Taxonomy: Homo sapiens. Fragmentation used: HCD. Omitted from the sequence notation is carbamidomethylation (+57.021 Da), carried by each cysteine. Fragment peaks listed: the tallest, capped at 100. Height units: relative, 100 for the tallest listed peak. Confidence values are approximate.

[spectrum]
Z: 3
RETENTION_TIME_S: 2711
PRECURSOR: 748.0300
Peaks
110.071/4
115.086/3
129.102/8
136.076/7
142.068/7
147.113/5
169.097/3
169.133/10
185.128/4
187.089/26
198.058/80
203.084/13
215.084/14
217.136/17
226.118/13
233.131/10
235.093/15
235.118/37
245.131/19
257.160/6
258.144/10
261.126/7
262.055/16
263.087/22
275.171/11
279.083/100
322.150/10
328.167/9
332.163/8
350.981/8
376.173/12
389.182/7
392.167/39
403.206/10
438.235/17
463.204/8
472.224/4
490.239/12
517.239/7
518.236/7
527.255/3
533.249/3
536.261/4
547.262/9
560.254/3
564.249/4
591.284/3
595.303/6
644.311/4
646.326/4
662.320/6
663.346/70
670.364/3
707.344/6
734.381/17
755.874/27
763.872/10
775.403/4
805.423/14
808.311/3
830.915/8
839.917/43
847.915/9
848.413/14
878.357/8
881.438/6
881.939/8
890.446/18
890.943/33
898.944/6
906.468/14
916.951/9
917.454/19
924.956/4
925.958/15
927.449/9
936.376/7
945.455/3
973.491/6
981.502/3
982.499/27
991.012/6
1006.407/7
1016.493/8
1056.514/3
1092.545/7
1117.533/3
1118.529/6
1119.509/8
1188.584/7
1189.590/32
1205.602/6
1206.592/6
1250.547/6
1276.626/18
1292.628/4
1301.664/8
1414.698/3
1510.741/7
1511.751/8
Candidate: MM(+15.99)IATPAPHSPWTAAPQYQK (80%) or M(+15.99)MIATPAPHSPWTAAPQYQK (20%)
The fragments leave the site open.
Taxon: Homo sapiens
Precursor neutral mass: 2241.068 Da
Labelled peaks under the best match: imm. H = 110.07; y1-H2O = 129.10; imm. Y = 136.08; y1 = 147.11; int(PA) = 169.10; int(IA) = 185.13; b2-CH4SO = 215.08; int(PQ) = 226.12; int(M(+15.99)I-CO) = 233.13; int(PH) = 235.12; y2-H2O = 257.16; y2-NH3 = 258.14; int(M(+15.99)I) = 261.13; y2 = 275.17; b2 = 279.08; int(PHS) = 322.15; b3-CH4SO = 328.17; int(M(+15.99)IA) = 332.16; int(PQY) = 389.18; b3 = 392.17; y7²⁺ = 403.21; y3 = 438.24; b4 = 463.20; int(PAPHS) = 490.24; int(PQYQ) = 517.24; b10-H2O²⁺ = 518.24; b5 = 564.25; y10²⁺ = 595.30; y5-NH3 = 646.33; y5 = 663.35; y12²⁺ = 707.34; y6 = 734.38; y13²⁺ = 755.87; y7 = 805.42; y15-H2O²⁺ = 830.92; y15²⁺ = 839.92; y16-H2O²⁺ = 881.44; y16-NH3²⁺ = 881.94; y16²⁺ = 890.45; y16²⁺ isotope = 890.94; y8 = 906.47; y17-H2O²⁺ = 916.95; y17-NH3²⁺ = 917.45; y17²⁺ = 925.96; y18-H2O²⁺ = 973.49; y18²⁺ = 982.50; y9 = 1092.55; y10 = 1189.59; y11 = 1276.63; y13 = 1510.74; y13 isotope = 1511.75